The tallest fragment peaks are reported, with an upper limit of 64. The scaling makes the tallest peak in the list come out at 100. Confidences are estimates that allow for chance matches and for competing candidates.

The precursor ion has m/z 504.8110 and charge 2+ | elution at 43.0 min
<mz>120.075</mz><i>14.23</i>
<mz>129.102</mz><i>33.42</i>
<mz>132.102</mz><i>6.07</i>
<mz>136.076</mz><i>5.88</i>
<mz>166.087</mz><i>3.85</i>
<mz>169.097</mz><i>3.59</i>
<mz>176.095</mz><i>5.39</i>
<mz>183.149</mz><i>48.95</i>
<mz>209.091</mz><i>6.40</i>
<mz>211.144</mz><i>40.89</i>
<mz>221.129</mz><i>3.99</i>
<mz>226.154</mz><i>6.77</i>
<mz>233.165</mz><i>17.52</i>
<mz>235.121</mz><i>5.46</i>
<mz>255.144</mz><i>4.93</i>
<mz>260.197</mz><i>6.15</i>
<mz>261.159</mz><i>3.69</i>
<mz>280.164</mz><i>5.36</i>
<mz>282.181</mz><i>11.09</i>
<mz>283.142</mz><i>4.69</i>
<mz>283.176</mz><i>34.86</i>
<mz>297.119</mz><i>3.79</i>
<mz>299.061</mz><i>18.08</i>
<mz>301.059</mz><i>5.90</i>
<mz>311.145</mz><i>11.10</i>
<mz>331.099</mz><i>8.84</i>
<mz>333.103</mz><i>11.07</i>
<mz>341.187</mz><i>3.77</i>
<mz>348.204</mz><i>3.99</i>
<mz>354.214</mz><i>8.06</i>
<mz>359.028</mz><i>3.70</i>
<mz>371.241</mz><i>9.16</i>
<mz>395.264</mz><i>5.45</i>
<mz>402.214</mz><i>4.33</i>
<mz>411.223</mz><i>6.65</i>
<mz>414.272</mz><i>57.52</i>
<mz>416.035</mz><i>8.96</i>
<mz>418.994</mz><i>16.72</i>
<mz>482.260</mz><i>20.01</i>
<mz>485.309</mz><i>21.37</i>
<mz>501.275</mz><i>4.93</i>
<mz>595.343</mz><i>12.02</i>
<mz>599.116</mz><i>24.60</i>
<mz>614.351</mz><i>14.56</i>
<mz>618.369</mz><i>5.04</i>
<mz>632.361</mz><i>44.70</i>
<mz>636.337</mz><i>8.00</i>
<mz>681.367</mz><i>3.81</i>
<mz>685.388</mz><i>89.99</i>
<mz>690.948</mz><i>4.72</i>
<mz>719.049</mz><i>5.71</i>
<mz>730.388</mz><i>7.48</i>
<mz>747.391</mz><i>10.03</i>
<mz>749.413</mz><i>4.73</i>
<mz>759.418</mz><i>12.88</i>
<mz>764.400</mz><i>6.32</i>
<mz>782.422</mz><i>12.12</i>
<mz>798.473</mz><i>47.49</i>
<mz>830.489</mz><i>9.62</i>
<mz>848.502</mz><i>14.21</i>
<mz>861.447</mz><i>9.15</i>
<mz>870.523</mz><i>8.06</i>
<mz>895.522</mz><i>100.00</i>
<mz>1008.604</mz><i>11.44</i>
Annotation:
  132.10 y1
  169.10 internal AP
  183.15 a2
  211.14 b2
  260.20 y2
  282.18 internal PIA
  283.18 internal PGK
  354.21 internal APGK
  395.26 b4
  411.22 internal PIAE
  414.27 y4
  482.26 internal PIAEA
  485.31 y5
  595.34 b6
  614.35 y6
  685.39 y7
  749.41 b8
  798.47 y8
  895.52 y9
  1008.60 parent
Call: LPIAEAPGKL
Match confidence: high, 99%
Chemical formula: C47H81N11O13
Monoisotopic mass: 1007.6015 Da
Precursor mass error: +5.9 ppm
Cleavages seen: 8 of 9
Protein match: Protein transport protein Sec24C (SEC24C, P53992)
Residues: 646-655
Taxon: Homo sapiens
Observed mass: 1007.607 Da

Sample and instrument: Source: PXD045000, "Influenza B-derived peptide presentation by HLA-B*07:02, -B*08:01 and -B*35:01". Organism of origin: Homo sapiens. Sample details: strain: C1R.B*35:01; material: B-lymphoblastoid cells; genotype: transfected with HLA-B*35:01; treatment: uninfected; extract: HLA class I peptides immunopurified with W6/32 antibody; fraction: pool 7. No digest: the peptides were measured without adding a protease. These spectra were measured on Q Exactive.